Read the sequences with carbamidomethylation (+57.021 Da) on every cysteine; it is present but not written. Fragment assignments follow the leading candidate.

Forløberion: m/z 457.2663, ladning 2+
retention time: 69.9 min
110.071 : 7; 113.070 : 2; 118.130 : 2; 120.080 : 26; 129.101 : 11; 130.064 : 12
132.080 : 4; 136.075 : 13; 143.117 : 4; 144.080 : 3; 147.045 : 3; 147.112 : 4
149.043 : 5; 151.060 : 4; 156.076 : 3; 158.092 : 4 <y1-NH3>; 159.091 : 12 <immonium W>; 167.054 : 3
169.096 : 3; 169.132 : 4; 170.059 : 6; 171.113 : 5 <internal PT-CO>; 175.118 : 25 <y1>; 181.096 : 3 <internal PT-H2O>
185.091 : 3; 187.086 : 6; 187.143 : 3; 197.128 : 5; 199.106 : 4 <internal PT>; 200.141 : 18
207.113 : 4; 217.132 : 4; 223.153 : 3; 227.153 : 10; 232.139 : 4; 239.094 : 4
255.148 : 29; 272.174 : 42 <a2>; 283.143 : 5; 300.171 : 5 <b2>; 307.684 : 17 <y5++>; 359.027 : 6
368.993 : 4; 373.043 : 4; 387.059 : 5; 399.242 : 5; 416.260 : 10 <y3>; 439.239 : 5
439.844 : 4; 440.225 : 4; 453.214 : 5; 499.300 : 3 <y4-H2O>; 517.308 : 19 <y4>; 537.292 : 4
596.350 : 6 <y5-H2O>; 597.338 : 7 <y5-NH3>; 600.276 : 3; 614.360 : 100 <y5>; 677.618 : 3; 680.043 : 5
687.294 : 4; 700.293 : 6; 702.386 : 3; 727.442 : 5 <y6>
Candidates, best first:
  WLPTLQR (very strong)
Molecular formula: C43H68N12O10 | Calculated monoisotopic mass: 912.5181 Da | Mass error: -0.1 ppm | Bonds covered: 5 of 6 | Precursor neutral mass: 912.518 Da | Residues the ladder does not order: L5-Q6

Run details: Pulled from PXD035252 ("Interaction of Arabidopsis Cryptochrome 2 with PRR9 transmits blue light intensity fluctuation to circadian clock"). Organism: Arabidopsis thaliana. The study asks how blue light intensity reaches the Arabidopsis circadian clock, showing that CRY2 binds the clock protein PRR9 and limits its phosphorylation. Immunoprecipitation-mass spectrometry of PRR9-GFP from blue-light-exposed transgenic seedlings, in biological replicates, was used to map in vivo PRR9 phosphorylation sites. Experimental condition: genotype: PRR9:PRR9-GFP transgenic; material: seedlings; treatment: blue light 40 µmol m-2 s-1; time: 5 h blue light from ZT0 (ZT5); medium: MS medium with 3% sucrose; extract: GFP-Trap immunoprecipitation of PRR9-GFP, on-bead trypsin digest. The peptides come from proteins digested with trypsin. Which instrument and fragmentation? Orbitrap Fusion Lumos and HCD.